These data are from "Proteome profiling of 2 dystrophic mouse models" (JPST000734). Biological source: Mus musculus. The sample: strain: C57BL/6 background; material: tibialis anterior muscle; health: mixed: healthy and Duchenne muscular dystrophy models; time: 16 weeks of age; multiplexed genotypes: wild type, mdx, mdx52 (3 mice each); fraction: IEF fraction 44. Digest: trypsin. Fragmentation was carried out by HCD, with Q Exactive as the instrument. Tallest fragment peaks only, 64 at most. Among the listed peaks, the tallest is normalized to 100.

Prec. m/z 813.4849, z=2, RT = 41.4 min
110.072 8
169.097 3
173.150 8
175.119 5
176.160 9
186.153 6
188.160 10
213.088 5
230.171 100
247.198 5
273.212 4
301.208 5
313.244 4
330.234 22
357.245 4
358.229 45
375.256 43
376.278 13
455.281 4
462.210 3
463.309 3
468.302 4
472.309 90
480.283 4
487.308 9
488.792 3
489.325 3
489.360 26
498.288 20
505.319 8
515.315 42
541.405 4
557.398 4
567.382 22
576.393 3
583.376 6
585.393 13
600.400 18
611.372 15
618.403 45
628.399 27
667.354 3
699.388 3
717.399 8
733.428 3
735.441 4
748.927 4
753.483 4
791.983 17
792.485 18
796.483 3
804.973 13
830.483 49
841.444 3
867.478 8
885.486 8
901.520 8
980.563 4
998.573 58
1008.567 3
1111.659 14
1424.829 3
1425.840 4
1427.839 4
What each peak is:
489.36 → y2 +K[+229.1629]I
618.40 → y3 +E
733.43 → y4 +D
830.48 → y5 +P
901.52 → y6 +A
998.57 → y7 +P
1111.66 → y8 +L
358.23 → b1 +[+229.1629]-Q
515.32 → b2 +R[+0.9840]
628.40 → b3 +L
796.48 → b5 +PA
1008.57 → b7 +PD
980.56 → y7-H2O
498.29 → b2-NH3
611.37 → b3-NH3
330.23 → a1
600.40 → a3
804.97 → prec-NH3^2
169.10 → internal-PA
213.09 → internal-PD
487.31 → internal-EK[+229.1629]
699.39 → internal-PDEK[+229.1629]
867.48 → internal-PAPDEK[+229.1629]
230.17 → tag ion
Interpretation: [+229.1629]-QR[+0.9840]LPAPDEK[+229.1629]I
Match confidence: 90%
Mods: a TMT 6/10/11-plex tag on the N-terminus, citrullination on R2 and a TMT 6/10/11-plex tag on K9
Molecular formula: C67[13C]8H126N16[15N]2O21
Theoretical neutral mass: 1624.9554 Da
Explained intensity: 59%
Backbone bonds with an ion: 8 of 9
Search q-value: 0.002
Observed mass: 1624.955 Da
Order not fixed by the main ion series: K9-I10